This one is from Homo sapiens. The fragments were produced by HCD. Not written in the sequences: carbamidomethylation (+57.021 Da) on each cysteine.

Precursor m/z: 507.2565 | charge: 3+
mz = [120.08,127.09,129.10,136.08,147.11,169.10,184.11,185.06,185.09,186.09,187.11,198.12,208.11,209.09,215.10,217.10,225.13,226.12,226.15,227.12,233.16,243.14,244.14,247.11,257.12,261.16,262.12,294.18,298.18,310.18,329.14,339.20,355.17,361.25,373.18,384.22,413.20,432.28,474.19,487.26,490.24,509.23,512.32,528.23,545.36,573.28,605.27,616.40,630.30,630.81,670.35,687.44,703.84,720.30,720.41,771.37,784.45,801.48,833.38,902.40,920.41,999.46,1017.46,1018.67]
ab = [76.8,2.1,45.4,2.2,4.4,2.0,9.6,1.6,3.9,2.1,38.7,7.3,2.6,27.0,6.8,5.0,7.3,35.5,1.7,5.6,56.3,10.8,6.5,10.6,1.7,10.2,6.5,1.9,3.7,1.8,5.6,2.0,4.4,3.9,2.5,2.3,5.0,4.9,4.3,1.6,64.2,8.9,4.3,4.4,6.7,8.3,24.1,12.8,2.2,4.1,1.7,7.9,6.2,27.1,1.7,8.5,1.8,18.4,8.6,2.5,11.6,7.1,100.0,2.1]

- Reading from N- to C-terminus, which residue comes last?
  M (methionine).

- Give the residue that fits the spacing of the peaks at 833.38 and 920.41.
  Between the peaks lies a gap of 87.03, matching serine (S), for which the residue mass is 87.03.

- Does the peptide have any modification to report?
  No.

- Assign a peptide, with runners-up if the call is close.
  LFNKPSIDDSRPM, 99%

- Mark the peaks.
  120.08: F immonium
185.09: internal PS
226.15: internal KP
233.16: a2
243.14: internal NK
244.14: internal SR
247.11: y2
261.16: b2
262.12: internal FN
298.18: internal PSI
413.20: internal PSID
474.19: internal DDSR
487.26: internal FNKP
490.24: y4
509.23: y9++
528.23: internal PSIDD
573.28: y10++
605.27: y5
630.30: y11++
670.35: b6-NH3
703.84: y12++
720.30: y6
833.38: y7
902.40: y8-H2O
920.41: y8
999.46: y9-H2O
1017.46: y9